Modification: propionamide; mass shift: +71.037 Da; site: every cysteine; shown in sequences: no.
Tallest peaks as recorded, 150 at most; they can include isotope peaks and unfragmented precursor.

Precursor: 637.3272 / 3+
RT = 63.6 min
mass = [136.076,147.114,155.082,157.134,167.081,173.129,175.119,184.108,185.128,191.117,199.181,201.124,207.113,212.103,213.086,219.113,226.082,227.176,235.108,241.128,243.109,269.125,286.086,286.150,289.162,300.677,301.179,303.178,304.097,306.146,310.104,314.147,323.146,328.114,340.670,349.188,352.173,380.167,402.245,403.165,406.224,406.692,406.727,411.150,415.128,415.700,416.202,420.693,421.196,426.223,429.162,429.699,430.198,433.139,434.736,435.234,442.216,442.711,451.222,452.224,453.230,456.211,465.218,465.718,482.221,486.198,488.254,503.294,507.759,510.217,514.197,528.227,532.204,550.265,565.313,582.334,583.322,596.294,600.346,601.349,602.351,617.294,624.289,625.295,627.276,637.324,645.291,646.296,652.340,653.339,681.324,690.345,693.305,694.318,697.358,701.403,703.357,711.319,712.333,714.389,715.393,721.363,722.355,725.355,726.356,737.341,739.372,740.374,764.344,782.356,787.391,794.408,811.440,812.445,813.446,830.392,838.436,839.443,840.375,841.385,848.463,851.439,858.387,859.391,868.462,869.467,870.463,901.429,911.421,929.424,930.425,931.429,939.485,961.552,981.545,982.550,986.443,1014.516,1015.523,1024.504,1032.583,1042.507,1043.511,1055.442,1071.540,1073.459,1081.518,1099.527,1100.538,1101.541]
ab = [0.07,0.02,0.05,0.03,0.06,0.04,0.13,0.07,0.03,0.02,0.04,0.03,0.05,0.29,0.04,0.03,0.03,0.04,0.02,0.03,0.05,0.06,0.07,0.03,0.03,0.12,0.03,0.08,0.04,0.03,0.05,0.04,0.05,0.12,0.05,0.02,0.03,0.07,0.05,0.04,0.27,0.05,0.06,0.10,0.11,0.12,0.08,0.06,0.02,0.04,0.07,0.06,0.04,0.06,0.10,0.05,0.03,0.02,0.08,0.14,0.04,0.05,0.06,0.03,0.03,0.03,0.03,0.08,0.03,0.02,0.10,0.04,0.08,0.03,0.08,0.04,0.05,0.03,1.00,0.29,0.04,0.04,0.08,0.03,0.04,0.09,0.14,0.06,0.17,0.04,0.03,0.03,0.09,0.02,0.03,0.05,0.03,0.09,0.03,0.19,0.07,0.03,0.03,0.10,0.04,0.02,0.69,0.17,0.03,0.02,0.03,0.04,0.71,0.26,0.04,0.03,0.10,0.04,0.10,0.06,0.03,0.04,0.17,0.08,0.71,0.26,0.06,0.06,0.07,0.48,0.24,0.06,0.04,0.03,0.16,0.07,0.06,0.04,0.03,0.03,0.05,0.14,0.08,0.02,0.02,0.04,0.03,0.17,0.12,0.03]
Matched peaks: y5 = 600.346, y7 = 811.440, y8 = 868.462, b10 = 929.424, y5 isotope = 601.349, internal PN = 212.103, y7^2 = 406.224, y7 isotope = 812.445, y8 isotope = 869.467, b10 isotope = 930.425, y6 = 714.389, b12 = 1099.527, b9 = 858.387, y9 = 981.545, b11 = 1042.507, y1 = 175.119, b12 isotope = 1100.538, y5^2 = 300.677, b9-H2O = 840.375, y8^2 = 434.736, precursor^3 = 637.324, b8-H2O = 693.305, b8 = 711.319, b9 isotope = 859.391, y4 = 503.294, y2 = 303.178, b7 = 624.289, b11 isotope = 1043.511, b5 = 380.167, internal PN-CO = 184.108, b10-H2O = 911.421, y6 isotope = 715.393, y9 isotope = 982.550, internal GPN = 269.125, b10^2 = 465.218, b9-H2O isotope = 841.385, y8 2nd isotope = 870.463, y7^2 isotope = 406.727, b10 2nd isotope = 931.429, b9^2 = 429.699, a10 = 901.429, b9-H2O^2 = 420.693, y5-NH3 = 583.322, b10-H2O^2 = 456.211, internal GP = 155.082, y3 = 402.245, b4 = 323.146, internal FS-CO = 207.113, y8^2 isotope = 435.234, y8-NH3^2 = 426.223, y7 2nd isotope = 813.446, internal TV-CO = 173.129, y8-NH3 = 851.439, a11 = 1014.516, b9^2 isotope = 430.198, y5 2nd isotope = 602.351, y5-H2O = 582.334, y5^2 isotope = 301.179, b12 2nd isotope = 1101.541, internal AL-CO = 157.134, y6-NH3 = 697.358, internal AL = 185.128, y2-NH3 = 286.150, b7 isotope = 625.295, a7 = 596.294, internal FA = 219.113, b12-H2O = 1081.518, b12^2 = 550.265, a9 = 830.392, b11-H2O = 1024.504, a11 isotope = 1015.523, internal TV = 201.124, b10^2 isotope = 465.718, internal SFA = 306.146, a5 = 352.173, internal FA-CO = 191.117, y6-NH3^2 = 349.188, b9-H2O^2 isotope = 421.196, internal FS = 235.108, a12 = 1071.540
Top hit: AGGHGPFSFALGPNPTVQR (prob. 99%)
PTMs: none | Chemical formula: C86H128N26O24 | Calculated mass: 1908.9595 Da | Mass error: +0.2 ppm | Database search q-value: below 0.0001 | Protein match: Cadherin-16 (CDH16, Q5E9G7)

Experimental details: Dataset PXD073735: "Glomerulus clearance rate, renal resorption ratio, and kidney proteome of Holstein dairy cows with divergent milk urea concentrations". Source organism: Bos taurus. Enzyme used for proteolysis: trypsin. Acquisition instrument: Q Exactive HF.